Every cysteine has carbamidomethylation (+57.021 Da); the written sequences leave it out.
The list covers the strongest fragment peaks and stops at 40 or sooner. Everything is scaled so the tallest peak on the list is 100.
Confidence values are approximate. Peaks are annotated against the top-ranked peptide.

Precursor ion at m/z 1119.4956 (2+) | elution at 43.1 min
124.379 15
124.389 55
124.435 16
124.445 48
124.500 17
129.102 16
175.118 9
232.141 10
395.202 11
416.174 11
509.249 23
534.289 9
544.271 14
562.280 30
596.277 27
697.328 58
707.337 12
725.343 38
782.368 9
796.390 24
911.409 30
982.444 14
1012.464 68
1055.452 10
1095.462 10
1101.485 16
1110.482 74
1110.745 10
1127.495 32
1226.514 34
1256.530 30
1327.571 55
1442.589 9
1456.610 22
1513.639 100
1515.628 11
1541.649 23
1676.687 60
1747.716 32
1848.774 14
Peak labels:
y1 175.118
y2 232.141
y3 395.202
y5 509.249
y6 596.277
y7 697.328
y8 796.390
y10 1012.464
y11 1127.495
y12 1256.530
y13 1327.571
y14 1456.610
y15 1513.639
y16 1676.687
y17 1747.716
y18 1848.774
y21^2 1055.452
b6 562.280
b7 725.343
b8 782.368
b9 911.409
b10 982.444
b12 1226.514
b14 1442.589
b15 1541.649
b6-18 544.271
b7-18 707.337
a6 534.289
p-18^2 1110.482
Suggested sequence: KSSSTAYGEAEDSEVTSGGYGR - 99%
Formula: C91H140N26O40
Precursor error: +2.1 ppm
Cleavages seen: 17 of 21
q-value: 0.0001
Observed mass: 2236.977 Da
Stretches of unproven order: S13-E14

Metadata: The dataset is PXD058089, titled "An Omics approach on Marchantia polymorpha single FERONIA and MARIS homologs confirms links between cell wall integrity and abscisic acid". The sample was sourced from Marchantia polymorpha. The sample: run type: fraction series; material: thallus with rhizoids; pooled conditions: Tak-1, Tak-2, Mpfer-1, Mpmri-1; extract: strong cation exchange fractionation; fraction: SCX fraction 7. The proteins underwent trypsin digestion. Instrument used: Q Exactive Plus. Fragmentation used: HCD.